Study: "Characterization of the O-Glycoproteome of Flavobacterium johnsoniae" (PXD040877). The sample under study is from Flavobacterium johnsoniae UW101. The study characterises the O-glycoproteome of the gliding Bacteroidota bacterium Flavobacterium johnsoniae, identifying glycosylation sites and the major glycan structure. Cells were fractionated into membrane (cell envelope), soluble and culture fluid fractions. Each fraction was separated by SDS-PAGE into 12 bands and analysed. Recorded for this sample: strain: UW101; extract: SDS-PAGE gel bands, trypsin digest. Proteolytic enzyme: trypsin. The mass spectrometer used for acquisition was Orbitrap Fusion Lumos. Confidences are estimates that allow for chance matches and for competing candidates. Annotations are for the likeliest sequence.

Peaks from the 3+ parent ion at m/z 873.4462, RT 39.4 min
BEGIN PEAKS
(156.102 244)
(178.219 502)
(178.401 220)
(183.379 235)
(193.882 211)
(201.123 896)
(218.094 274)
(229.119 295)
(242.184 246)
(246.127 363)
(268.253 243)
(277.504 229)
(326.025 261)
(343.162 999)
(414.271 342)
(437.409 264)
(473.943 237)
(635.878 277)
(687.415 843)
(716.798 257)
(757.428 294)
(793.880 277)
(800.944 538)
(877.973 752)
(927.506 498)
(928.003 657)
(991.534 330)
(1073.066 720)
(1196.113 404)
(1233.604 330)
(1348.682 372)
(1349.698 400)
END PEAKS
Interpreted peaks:
- 201.123: a2
- 229.119: b2
- 343.162: b3
- 687.415: y7
- 877.973: y17(2+)
- 927.506: y18(2+)
- 928.003: y18(2+) isotope
- 991.534: y19(2+)
- 1073.066: y20(2+)
- 1348.682: y14
Match: DINMYQVHIRPFSASGN(+0.98)LAGVTAR (confidence 85%)
Modified residues: deamidation on N17
Monoisotopic mass: 2617.3071 Da
Cleavages seen: 8 of 23
From protein: Candidate alpha glycosidase Glycoside hydrolase family 13 (Fjoh_1208, A5FKN4)